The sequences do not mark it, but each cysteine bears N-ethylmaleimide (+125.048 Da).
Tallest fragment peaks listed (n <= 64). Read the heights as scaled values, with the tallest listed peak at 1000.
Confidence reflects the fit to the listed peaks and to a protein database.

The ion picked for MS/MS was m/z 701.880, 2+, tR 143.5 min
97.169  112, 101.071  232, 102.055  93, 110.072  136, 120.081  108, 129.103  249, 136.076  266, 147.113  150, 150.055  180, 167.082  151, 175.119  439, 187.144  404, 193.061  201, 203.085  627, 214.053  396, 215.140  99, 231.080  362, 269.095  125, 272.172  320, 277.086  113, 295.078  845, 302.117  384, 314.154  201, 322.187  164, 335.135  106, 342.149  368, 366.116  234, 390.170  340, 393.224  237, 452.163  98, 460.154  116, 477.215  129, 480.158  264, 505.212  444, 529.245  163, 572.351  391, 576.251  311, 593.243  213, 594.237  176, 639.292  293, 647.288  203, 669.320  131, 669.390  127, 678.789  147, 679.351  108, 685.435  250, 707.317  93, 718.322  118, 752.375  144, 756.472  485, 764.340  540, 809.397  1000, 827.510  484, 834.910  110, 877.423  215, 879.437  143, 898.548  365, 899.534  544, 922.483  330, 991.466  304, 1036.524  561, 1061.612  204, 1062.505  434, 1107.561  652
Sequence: CLYAAAITAKPR
Estimated confidence: firm, 99%
Other possibilities: none
Monoisotopic mass: 1401.7439 Da; Matched intensity: 28%; Bond coverage: 8 of 11; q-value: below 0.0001; Taxon: Drosophila melanogaster; Precursor neutral mass: 1401.745 Da
Ions assigned: 136.076: Imm-Y | 175.119: y1 | 272.172: y2 | 314.154: a2 | 342.149: b2 | 477.215: a3 | 505.212: b3 | 572.351: y5 | 576.251: b4 | 647.288: b5 | 685.435: y6 | 718.322: b6 | 756.472: y7 | 827.510: y8 | 898.548: y9 | 1061.612: y10

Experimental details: In terms of species, the sample is from Drosophila melanogaster. Sample conditions: strain: S2R+; material: cells; genotype: control knockdown (lacZ dsRNA). Protease: trypsin. Fragmentation by HCD; spectra measured on Q Exactive Plus.